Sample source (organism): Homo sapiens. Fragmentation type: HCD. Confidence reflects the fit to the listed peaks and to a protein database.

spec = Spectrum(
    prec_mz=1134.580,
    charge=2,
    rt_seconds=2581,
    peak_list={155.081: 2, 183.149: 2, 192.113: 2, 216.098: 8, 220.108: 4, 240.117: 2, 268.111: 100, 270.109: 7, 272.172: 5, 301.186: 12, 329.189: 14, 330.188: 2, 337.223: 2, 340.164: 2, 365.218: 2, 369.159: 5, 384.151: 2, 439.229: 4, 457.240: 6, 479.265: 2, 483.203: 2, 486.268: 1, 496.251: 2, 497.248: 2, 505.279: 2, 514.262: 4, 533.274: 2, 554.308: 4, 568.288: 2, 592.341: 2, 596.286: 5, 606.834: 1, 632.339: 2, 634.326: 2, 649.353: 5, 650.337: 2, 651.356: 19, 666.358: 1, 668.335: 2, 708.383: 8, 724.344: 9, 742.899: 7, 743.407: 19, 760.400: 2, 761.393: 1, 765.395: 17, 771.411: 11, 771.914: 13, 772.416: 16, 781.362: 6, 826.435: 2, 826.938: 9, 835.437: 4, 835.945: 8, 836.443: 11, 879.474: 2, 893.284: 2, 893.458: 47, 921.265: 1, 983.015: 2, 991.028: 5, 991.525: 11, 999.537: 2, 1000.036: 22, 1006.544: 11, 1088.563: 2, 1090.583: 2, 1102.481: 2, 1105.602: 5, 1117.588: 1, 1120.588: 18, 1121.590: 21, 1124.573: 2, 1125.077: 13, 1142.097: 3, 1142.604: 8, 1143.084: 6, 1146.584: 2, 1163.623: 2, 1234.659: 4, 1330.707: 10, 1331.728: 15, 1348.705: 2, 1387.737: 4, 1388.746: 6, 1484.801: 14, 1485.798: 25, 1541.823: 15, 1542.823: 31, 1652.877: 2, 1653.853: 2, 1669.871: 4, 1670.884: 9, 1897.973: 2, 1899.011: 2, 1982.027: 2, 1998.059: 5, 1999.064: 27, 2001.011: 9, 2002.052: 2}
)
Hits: {"[+42.0106]-PMTGGIQGPGPINIGAGGPPQGPR": "firm"}
Chemical formula: C98H158N30O30S
Backbone bonds with an ion: 16 of 23
Protein's organism: Homo sapiens
Measured neutral mass: 2267.145 Da
Order not shown by the fragments: P1-M2, T3-I6, P11-I12, P20-Q21, P23-R24
Peak assignments:
int TGG	216.098
y2	272.172
y3	329.189
int QGPG	340.164
int PGPI	365.218
int PGPIN	479.265
y5	554.308
int PGPINI	592.341
y6-NH3	634.326
y6	651.356
y7	708.383
y16²⁺	742.899
y8	765.395
y17²⁺	771.411
y17²⁺ 13C	771.914
y17²⁺ 13C2	772.416
y18-NH3²⁺	826.938
y18²⁺	835.437
y18²⁺ 13C	835.945
y9	836.443
y10	893.458
y22-NH3²⁺	991.028
y22-NH3²⁺ 13C	991.525
y22²⁺	999.537
y11	1006.544
y12	1120.588
y12 13C	1121.590
y14	1330.707
y15	1387.737
y15 13C	1388.746
y16	1484.801
y16 13C	1485.798
y17	1541.823
y18-NH3	1652.877
y18	1669.871
y22	1998.059